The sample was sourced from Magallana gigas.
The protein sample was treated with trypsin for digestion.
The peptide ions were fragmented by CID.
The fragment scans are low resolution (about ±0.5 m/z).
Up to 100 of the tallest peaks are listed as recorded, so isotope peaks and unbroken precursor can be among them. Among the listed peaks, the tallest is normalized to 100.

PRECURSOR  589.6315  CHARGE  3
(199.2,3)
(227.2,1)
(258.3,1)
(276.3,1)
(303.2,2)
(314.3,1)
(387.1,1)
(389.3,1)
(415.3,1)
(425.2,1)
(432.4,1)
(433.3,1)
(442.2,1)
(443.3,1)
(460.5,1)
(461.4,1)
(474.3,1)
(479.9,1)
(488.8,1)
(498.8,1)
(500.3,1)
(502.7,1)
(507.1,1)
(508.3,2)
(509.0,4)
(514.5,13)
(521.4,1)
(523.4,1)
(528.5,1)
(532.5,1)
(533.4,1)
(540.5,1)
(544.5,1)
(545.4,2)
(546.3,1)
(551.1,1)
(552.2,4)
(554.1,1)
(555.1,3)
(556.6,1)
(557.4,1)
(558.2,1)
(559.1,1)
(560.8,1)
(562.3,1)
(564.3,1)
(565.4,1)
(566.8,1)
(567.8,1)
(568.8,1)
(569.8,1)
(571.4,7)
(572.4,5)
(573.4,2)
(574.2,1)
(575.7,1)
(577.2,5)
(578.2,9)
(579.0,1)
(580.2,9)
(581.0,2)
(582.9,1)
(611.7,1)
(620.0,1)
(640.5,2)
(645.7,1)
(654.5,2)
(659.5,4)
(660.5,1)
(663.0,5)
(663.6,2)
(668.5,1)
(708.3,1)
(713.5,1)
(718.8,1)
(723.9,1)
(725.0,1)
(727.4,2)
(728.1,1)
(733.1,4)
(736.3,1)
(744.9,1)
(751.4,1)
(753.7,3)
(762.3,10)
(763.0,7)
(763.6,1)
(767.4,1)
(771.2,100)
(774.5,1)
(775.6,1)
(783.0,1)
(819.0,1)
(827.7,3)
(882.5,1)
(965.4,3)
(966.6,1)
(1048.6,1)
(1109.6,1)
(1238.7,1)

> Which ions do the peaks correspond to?
199.2 [a2] | 303.2 [y2] | 509.0 [y8++] | 514.5 [y13+++] | 545.4 [y4] | 546.3 [y4 M+1] | 552.2 [y14+++] | 555.1 [b10++] | 577.2 [y9++] | 659.5 [y5] | 660.5 [y5 M+1] | 663.0 [y11++] | 727.4 [y12++] | 733.1 [b13++] | 762.3 [y13-H2O++ or y13-NH3++] | 771.2 [y13++] | 827.7 [y14++]

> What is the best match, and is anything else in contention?
LISEGNHNKDNIEQR - confident

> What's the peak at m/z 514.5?
The identity of the m/z 514.5 peak is y13+++: the last 13 residues (SEGNHNKDNIEQR), charge 3+.

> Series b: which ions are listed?
b10 and b13.